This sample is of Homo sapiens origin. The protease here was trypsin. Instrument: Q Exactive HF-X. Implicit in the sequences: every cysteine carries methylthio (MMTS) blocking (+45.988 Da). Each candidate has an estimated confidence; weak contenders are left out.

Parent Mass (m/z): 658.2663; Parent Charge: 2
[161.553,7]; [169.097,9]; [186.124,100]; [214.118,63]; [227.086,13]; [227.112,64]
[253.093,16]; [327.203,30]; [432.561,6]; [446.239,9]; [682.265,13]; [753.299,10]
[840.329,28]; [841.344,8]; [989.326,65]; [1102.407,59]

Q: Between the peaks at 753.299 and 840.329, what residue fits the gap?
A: Spacing 87.030 -> serine (S), residue mass 87.032.

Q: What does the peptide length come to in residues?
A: A total of 13 residues.

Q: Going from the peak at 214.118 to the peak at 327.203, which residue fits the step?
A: Gap 113.085: leucine or isoleucine (L/I), residue mass 113.084.

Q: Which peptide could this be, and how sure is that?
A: NVLCSACSGQGGK - 99%

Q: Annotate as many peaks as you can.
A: 446.239 -> y5, 682.265 -> y7, 753.299 -> y8, 840.329 -> y9, 989.326 -> y10, 1102.407 -> y11, 214.118 -> b2, 327.203 -> b3, 186.124 -> a2

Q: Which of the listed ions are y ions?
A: y5, y7, y8, y9, y10 and y11.

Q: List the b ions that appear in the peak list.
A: b2 and b3.